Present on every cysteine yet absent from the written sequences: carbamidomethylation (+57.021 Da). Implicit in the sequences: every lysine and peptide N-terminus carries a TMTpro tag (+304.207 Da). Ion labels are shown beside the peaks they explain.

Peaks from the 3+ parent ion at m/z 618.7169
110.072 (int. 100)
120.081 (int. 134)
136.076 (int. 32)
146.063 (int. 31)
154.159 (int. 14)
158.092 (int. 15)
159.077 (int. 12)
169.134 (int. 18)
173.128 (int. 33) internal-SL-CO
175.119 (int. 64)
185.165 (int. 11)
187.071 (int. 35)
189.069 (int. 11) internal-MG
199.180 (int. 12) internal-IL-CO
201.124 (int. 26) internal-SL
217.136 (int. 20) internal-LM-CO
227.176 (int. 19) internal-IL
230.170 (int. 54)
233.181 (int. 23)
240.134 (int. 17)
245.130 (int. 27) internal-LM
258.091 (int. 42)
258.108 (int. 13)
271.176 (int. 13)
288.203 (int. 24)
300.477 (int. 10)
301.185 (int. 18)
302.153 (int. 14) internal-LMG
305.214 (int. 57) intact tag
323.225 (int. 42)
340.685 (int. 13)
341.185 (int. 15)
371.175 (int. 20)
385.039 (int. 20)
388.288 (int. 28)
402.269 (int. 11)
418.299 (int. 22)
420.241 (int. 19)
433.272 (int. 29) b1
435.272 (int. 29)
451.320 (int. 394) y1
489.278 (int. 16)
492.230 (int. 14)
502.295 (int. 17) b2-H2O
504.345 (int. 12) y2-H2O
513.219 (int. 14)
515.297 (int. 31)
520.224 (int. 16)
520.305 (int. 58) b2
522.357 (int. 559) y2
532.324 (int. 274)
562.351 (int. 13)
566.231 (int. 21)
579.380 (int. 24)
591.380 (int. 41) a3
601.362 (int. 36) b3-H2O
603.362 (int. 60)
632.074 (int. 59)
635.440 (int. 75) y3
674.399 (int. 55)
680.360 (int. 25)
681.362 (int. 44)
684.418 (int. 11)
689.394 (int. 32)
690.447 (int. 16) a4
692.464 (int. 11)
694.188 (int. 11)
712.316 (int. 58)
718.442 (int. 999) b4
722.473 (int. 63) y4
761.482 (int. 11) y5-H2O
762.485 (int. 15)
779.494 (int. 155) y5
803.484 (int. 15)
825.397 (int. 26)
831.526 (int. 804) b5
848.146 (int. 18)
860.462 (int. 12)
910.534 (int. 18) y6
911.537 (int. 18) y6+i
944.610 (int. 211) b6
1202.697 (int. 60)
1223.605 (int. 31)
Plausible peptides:
1. QSVVILMGSLAK: 0.99
Modifications: only the fixed ones
Chemical formula: C71[13C]14H150N16[15N]4O22S
Theoretical neutral mass: 1853.1305 Da
Explained intensity: 67%
Bond coverage: 10 of 11
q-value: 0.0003
From protein: EIF-2-alpha kinase activator GCN1 (GCN1, A0A9F2WDM8)
Species: Python bivittatus
Precursor neutral mass: 1853.129 Da
Stretches of unproven order: none

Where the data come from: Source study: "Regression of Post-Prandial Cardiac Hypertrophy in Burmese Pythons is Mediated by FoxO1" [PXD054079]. Species: Python bivittatus. The digest was prepared with trypsin. MS used: Q Exactive HF-X. Peaks come from MaxQuant's processed lists, in which most multiply charged fragments are given as 1+.